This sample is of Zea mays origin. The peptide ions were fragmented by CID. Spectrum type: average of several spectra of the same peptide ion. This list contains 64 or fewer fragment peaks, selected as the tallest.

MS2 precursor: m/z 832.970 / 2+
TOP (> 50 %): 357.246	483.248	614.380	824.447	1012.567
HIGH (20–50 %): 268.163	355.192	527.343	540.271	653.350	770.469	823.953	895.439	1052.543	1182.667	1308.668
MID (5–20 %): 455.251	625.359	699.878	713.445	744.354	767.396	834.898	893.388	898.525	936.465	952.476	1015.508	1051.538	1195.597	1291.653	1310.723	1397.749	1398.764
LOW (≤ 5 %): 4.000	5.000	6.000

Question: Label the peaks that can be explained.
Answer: 268.16 b3, 355.19 b4, 357.25 y3, 455.25 a6, 483.25 b6, 527.34 y5, 540.27 b7, 614.38 y6, 625.36 a8, 653.35 b8, 713.45 y7, 767.40 b9, 770.47 y8, 823.95 precursor-H2O 2+, 824.45 precursor-NH3 2+, 895.44 b10, 898.53 y9, 952.48 b11, 1012.57 y10, 1051.54 b12, 1182.67 y12, 1195.60 b14, 1291.65 b15-NH3, 1308.67 b15, 1310.72 y14, 1397.75 y15, 1398.76 y15 iso1

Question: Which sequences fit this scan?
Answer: {"PGLSGAGLNQGVSGLPLK": "99%"}

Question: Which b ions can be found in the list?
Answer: b3, b4, b6, b7, b8, b9, b10, b11, b12, b14 and b15.

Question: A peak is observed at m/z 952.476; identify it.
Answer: The ion observed at m/z 952.476 is b11. It represents the first 11 residues (PGLSGAGLNQG), charge 1+.

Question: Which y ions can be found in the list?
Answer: y3, y5, y6, y7, y8, y9, y10, y12, y14 and y15.